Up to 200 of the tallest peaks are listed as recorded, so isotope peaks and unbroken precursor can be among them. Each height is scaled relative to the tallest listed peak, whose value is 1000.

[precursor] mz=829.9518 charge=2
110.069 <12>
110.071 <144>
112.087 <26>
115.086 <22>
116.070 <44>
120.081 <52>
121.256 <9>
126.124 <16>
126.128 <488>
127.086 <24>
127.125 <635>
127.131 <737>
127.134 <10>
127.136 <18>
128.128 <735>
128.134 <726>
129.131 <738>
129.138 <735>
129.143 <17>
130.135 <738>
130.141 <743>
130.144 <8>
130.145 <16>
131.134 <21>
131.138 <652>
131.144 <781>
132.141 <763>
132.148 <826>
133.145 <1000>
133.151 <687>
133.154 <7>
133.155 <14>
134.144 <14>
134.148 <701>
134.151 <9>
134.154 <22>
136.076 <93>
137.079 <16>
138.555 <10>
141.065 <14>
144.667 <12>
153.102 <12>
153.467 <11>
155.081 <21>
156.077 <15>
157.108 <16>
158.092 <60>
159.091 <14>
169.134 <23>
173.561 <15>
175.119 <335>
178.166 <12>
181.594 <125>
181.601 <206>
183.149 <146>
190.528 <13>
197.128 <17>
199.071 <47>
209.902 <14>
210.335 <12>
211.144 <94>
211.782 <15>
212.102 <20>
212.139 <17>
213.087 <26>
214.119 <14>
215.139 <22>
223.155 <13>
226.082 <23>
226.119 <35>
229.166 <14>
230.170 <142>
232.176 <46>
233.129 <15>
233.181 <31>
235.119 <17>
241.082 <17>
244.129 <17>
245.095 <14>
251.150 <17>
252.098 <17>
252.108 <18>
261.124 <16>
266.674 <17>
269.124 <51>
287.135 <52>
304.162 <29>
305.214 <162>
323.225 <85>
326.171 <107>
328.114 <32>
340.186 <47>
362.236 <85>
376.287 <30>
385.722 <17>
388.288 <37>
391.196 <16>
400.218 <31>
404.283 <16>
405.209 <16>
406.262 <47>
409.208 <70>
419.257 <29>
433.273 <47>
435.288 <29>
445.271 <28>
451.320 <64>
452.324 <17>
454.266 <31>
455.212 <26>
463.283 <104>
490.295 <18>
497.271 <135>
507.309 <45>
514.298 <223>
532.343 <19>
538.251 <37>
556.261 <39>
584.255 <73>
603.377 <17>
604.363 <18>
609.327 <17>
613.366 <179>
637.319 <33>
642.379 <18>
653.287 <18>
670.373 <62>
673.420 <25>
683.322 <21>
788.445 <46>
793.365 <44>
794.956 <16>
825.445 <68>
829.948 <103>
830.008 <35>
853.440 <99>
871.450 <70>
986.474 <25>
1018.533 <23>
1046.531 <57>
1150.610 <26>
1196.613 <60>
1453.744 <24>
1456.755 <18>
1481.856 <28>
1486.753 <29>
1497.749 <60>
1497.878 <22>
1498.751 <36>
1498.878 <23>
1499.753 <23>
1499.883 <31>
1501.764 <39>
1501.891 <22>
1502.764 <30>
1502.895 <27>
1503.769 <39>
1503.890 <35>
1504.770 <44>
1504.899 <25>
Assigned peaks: 112.087 = R-NH3 immonium; 126.124 = reporter ion; 126.128 = reporter ion; 127.125 = reporter ion; 127.131 = reporter ion; 127.134 = reporter ion; 127.136 = reporter ion; 128.128 = reporter ion; 128.134 = reporter ion; 129.131 = reporter ion; 129.138 = reporter ion; 129.143 = reporter ion; 130.135 = reporter ion; 130.141 = reporter ion; 130.144 = reporter ion; 130.145 = reporter ion; 131.134 = reporter ion; 131.138 = reporter ion; 131.144 = reporter ion; 132.141 = reporter ion; 132.148 = reporter ion; 133.145 = reporter ion; 133.151 = reporter ion; 133.154 = reporter ion; 133.155 = reporter ion; 134.144 = reporter ion; 134.148 = reporter ion; 134.151 = reporter ion; 134.154 = reporter ion; 157.108 = y1-H2O; 158.092 = y1-NH3; 175.119 = y1; 287.135 = y2-NH3; 304.162 = y2; 305.214 = whole tag; 326.171 = internal PLD; 340.186 = internal PLE; 362.236 = b1; 400.218 = y3-NH3; 435.288 = a2; 445.271 = b2-H2O; 455.212 = internal PLDT(fo); 463.283 = b2; 497.271 = y4-NH3; 514.298 = y4; 532.343 = a3; 584.255 = internal PLDT(fo)E; 613.366 = y5; 673.420 = b4; 683.322 = internal PLDT(fo)EV; 788.445 = b5; 829.948 = precursor++; 853.440 = y7-H2O; 871.450 = y7; 986.474 = y8; 1018.533 = a7; 1046.531 = b7; 1196.613 = y10
Candidate peptides:
* (tmtpro)-GTPLDT(fo)EVPLER [0.90]
Chemical formula: C66[13C]7H120N16[15N]2O25
Bond coverage: 8 of 11
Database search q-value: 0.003

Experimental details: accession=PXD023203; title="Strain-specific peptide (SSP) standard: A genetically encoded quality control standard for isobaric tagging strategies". Species sampled: Mus musculus. Protein cleavage by trypsin. For these measurements the instrument was Orbitrap Eclipse and fragmentation was done by HCD.